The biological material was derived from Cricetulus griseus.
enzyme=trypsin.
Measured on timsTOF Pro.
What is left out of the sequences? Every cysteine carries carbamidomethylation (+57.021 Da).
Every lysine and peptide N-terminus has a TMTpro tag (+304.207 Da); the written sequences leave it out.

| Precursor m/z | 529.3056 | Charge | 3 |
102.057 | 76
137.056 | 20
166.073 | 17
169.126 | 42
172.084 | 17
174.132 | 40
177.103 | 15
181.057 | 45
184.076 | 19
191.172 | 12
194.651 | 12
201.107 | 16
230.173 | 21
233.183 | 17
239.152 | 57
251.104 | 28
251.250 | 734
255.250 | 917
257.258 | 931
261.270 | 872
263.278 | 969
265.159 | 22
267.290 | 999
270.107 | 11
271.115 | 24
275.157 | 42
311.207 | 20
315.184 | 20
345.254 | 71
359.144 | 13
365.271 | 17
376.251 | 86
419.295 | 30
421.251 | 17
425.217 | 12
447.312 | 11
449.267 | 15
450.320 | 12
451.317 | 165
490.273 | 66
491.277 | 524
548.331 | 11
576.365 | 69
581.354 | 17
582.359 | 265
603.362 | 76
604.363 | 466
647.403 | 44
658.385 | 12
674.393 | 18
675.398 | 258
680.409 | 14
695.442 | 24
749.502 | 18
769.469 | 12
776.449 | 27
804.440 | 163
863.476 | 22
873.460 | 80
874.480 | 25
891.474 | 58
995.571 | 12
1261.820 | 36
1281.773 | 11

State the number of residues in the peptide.
9 residues long.

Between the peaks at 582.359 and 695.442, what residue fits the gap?
Gap of 113.083 observed, consistent with residue mass 113.084 for leucine or isoleucine (L/I).

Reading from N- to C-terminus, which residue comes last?
Lysine [K].

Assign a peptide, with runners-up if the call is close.
ADLAESIMK
Match confidence: firm, 99%

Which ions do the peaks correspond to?
451.317 y1, 582.359 y2, 695.442 y3, 376.251 b1, 491.277 b2, 604.363 b3, 675.398 b4, 804.440 b5, 891.474 b6, 873.460 b6-H2O, 576.365 a3, 647.403 a4, 776.449 a5, 863.476 a6